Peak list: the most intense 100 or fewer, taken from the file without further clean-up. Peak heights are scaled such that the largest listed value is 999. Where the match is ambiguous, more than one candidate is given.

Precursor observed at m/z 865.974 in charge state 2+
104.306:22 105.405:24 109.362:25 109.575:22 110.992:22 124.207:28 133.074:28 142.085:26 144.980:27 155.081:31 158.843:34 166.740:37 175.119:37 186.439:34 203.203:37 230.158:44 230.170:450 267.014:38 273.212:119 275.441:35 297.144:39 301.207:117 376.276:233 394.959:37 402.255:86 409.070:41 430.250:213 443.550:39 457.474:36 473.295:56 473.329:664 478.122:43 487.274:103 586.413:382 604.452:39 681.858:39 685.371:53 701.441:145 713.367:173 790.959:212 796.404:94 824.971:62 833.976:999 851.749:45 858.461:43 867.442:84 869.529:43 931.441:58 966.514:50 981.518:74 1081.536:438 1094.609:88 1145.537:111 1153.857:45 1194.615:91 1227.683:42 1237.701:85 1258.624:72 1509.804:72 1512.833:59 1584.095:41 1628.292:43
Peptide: (+229.16)-AEGPEM(+15.99)AVDLPK(+229.16)
Estimated confidence: 99%
PTMs: a TMT 6/10/11-plex tag on the N-terminus, oxidation on M6 and a TMT 6/10/11-plex tag on K12
Formula: C70[13C]8H129N15[15N]2O24S
Calculated mass: 1729.9326 Da
Bond coverage: 9 of 11
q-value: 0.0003
Source protein: AHNAK nucleoprotein (AHNAK, A0A8C0MJ24)
Ion assignments: 833.976 (prec-CH4SO++); 473.329 (y2+); 230.170 (tag ion); 1081.536 (b9-CH4SO+); 586.413 (y3+); 376.276 (y1+); 430.250 (b2+); 713.367 (b5+); 701.441 (y4+); 273.212 (a1+); 301.207 (b1+); 1145.537 (b9+); 487.274 (b3+); 796.404 (b6-CH4SO+); 1194.615 (b10-CH4SO+); 402.255 (a2+); 1237.701 (y10-CH4SO+); 867.442 (b7-CH4SO+); 1258.624 (b10+); 931.441 (b7+); 685.371 (a5+); 966.514 (b8-CH4SO+)

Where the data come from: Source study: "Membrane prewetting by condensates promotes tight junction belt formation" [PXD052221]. The sample was obtained from Canis lupus familiaris. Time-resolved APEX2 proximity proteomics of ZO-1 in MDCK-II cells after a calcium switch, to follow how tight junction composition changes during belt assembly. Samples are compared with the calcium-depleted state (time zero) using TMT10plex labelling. Recorded for this sample: strain: MDCK-II. Proteins were cut into peptides with trypsin. Data were collected on Orbitrap Fusion Lumos.